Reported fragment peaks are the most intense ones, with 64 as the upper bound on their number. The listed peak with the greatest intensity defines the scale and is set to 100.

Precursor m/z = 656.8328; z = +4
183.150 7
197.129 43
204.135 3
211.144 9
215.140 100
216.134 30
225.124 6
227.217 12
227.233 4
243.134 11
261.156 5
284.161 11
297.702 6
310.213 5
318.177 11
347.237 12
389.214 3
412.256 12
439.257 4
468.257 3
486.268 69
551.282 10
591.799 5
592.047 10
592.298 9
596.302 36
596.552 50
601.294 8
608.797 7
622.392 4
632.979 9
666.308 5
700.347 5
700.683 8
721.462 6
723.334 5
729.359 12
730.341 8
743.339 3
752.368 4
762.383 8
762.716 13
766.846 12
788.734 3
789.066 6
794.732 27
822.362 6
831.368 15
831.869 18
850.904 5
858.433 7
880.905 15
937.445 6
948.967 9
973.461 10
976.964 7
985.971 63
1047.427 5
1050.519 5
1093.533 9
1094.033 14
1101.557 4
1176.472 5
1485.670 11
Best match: EIPVSKPLVESNDDKDKEDPAGGGK - 99%
Mods: none
Formula: C111H182N30O43
Bonds covered: 21 of 24
Source protein: Metadherin a (mtdha, A0A2R8QJH1)
Position in protein: 440-464
Species: Danio rerio
Identified fragments:
m/z 204.135: y2 +GK
m/z 261.156: y3 +G
m/z 318.177: y4 +G
m/z 389.214: y5 +A
m/z 486.268: y6 +P
m/z 601.294: y7 +D
m/z 730.341: y8 +E
m/z 858.433: y9 +K
m/z 973.461: y10 +D
m/z 1101.557: y11 +K
m/z 551.282: y11²⁺
m/z 608.797: y12²⁺ +D
m/z 666.308: y13²⁺ +D
m/z 723.334: y14²⁺ +N
m/z 766.846: y15²⁺ +S
m/z 831.368: y16²⁺ +E
m/z 880.905: y17²⁺ +V
m/z 937.445: y18²⁺ +L
m/z 985.971: y19²⁺ +P
m/z 700.347: y20³⁺ +K
m/z 1093.533: y21²⁺ +S
m/z 729.359: y21³⁺
m/z 794.732: y23³⁺ +PV
m/z 596.302: y23⁴⁺
m/z 243.134: b2 +EI
m/z 439.257: b4 +PV
m/z 762.383: b14²⁺
m/z 822.362: y16-H2O²⁺
m/z 976.964: y19-H2O²⁺
m/z 225.124: b2-H2O
m/z 215.140: a2
m/z 183.150: internal IP-CO
m/z 197.129: internal PV
m/z 211.144: internal IP
m/z 216.134: internal SK
m/z 284.161: internal PVS
m/z 310.213: internal IPV
m/z 412.256: internal PVSK
m/z 622.392: internal PVSKPL
m/z 596.552: y23⁴⁺ isotope
m/z 700.683: y20³⁺ isotope
m/z 831.869: y16²⁺ isotope
m/z 1094.033: y21²⁺ isotope

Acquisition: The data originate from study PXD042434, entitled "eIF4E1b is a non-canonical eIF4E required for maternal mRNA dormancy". The sample was obtained from Danio rerio. enzyme=trypsin. The technique used to fragment the peptides was HCD.